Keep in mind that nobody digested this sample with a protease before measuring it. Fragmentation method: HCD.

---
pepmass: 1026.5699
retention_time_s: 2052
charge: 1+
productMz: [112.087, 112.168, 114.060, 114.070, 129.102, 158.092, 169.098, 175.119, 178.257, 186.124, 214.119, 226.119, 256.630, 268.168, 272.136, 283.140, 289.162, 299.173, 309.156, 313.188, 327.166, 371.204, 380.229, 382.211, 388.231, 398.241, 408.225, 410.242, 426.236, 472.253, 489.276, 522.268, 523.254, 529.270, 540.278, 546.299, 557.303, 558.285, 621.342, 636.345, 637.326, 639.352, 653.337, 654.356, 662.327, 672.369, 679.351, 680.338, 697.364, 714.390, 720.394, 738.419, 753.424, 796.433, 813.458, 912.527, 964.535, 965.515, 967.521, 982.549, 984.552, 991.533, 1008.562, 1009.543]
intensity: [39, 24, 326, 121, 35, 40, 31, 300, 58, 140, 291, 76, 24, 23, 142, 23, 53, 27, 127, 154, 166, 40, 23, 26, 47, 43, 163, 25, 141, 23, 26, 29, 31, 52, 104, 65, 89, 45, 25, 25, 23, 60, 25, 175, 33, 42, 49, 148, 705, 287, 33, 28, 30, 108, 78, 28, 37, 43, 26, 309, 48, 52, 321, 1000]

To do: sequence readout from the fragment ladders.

The precursor, m/z 1026.5699 with charge state 1+, has neutral mass 1025.563 Da.

y ladder, read from the C-terminal end, beginning with water plus a proton (19.018):
y1 175.119: +156.101 = R
y2 289.162: +114.043 = N
y3 388.231: +99.069 = V
y4 489.276: +101.045 = T
y5 546.299: +57.023 = G
y7 714.390: +168.091 = a gap that could be A + P
y8 813.458: +99.068 = V
y9 912.527: +99.069 = V
Spacing between the final y ion and MH+: 114.04 = N

b ions, from the N-terminus, starting at a proton (1.007):
b2 214.119: +213.112 = a gap that could be G + R, or N + V
b3 313.188: +99.069 = V
b4 410.242: +97.054 = P
b? 639.352: +229.110 = a gap that could be Q + T
b? 738.419: +99.067 = V
MH+ - H2O - last b ion: 270.14 = a gap that could be N + R

Across the two ladders, b 410.242 to the complement of y 546.299: 71.04 = A

Answer: the peptide is NVVPAGTVNR, with calculated mass 1025.562 Da.

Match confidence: 99%
Peak labels: 175.119 = y1, 289.162 = y2, 388.231 = y3, 489.276 = y4, 546.299 = y5, 714.390 = y7, 813.458 = y8, 912.527 = y9, 214.119 = b2, 313.188 = b3, 410.242 = b4, 639.352 = b7, 738.419 = b8, 529.270 = y5-NH3, 697.364 = y7-NH3, 796.433 = y8-NH3, 621.342 = b7-H2O, 186.124 = a2, 1008.562 = precursor-H2O, 1009.543 = precursor-NH3, 169.098 = int(PA), 226.119 = int(PAG), 268.168 = int(VPA), 327.166 = int(PAGT), 426.236 = int(PAGTV), 540.278 = int(PAGTVN), 112.087 = imm. R-NH3